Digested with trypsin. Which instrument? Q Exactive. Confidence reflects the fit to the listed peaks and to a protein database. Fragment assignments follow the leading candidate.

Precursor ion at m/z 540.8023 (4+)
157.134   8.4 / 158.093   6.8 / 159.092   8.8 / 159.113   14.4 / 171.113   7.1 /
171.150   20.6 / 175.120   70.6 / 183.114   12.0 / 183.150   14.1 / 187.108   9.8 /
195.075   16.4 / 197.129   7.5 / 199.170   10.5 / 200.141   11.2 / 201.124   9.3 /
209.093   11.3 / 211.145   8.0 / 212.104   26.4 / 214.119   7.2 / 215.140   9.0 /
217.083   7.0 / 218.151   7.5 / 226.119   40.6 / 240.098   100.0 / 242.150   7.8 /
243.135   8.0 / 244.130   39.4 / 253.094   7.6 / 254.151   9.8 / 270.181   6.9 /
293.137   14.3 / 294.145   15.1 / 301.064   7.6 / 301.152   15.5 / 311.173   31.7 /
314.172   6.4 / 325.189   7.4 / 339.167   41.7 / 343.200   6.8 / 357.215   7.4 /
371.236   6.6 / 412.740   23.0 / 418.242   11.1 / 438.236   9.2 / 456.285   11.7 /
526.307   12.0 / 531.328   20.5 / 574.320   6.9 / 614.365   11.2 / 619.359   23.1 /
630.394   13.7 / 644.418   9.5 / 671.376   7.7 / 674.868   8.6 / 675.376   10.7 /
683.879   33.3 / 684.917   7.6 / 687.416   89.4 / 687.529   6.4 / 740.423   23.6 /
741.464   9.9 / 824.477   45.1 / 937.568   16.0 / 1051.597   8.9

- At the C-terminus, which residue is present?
  Arginine, R.

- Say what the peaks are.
  m/z 158.09: y1-NH3
m/z 159.11: internal SV-CO
m/z 175.12: y1
m/z 187.11: internal SV
m/z 212.10: a2
m/z 214.12: internal VN
m/z 215.14: internal IE-CO
m/z 217.08: internal ES
m/z 240.10: b2
m/z 243.14: internal IE
m/z 244.13: internal DK
m/z 270.18: internal GVL
m/z 301.15: internal SVN
m/z 311.17: a3
m/z 314.17: internal VVD
m/z 339.17: b3
m/z 343.20: internal VDK
m/z 357.22: internal DKI
m/z 412.74: y7 2+
m/z 418.24: y3
m/z 438.24: b4
m/z 456.29: internal VDKI
m/z 526.31: y9 2+
m/z 531.33: y4
m/z 619.36: y11 2+
m/z 630.39: y5
m/z 674.87: y12-H2O 2+
m/z 675.38: y12-H2O 2+ 13C
m/z 683.88: y12 2+
m/z 687.42: y6
m/z 740.42: y13 2+
m/z 824.48: y7
m/z 937.57: y8
m/z 1051.60: y9

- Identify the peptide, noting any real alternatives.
  [Gln->pyro-Glu]-QQVVDKIESVNLHGVLKDR
Conf.: 99%

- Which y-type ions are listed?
  y1, y3, y4, y5, y6, y7, y8, y9, y11, y12 and y13.

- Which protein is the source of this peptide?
  RNA polymerase sigma factor SigA (rpoD, A0A0K2G9K6), residues 241 to 259.

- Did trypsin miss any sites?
  missed=2; after K6 and K17.